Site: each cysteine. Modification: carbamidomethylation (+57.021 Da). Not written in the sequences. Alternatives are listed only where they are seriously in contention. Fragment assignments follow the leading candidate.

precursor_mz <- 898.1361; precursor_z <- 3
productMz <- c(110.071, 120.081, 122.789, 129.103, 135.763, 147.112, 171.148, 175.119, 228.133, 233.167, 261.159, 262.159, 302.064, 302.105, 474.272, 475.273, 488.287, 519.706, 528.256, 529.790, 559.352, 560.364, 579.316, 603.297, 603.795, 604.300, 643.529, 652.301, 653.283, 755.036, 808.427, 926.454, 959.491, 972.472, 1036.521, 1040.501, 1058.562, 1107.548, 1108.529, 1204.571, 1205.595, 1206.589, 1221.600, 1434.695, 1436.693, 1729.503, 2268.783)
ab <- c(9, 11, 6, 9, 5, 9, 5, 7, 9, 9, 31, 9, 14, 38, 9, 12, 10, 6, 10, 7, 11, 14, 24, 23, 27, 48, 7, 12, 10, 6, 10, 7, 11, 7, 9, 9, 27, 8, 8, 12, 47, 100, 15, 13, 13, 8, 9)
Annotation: 110.071: imm. H; 175.119: y1; 529.790: b11++; 579.316: b12++; 652.301: b7; 808.427: y6; 959.491: b10; 1036.521: y8; 1058.562: b11; 1107.548: y9; 1204.571: y10-NH3; 1221.600: y10; 1436.693: y13
Best candidate: SAVDAHAPPLVVVGSANADIYVEIER - 0.90
Mods: none
Formula: C119H190N32O39
Error: -0.1 ppm
Explained intensity: 23%
Backbone bonds with an ion: 10 of 25
Measured neutral mass: 2691.386 Da

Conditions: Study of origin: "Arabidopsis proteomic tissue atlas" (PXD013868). Derived from Arabidopsis thaliana. Recorded for this sample: strain: Columbia-0; genotype: wild type. Protein cleavage by trypsin. These are HCD spectra acquired on Q Exactive HF.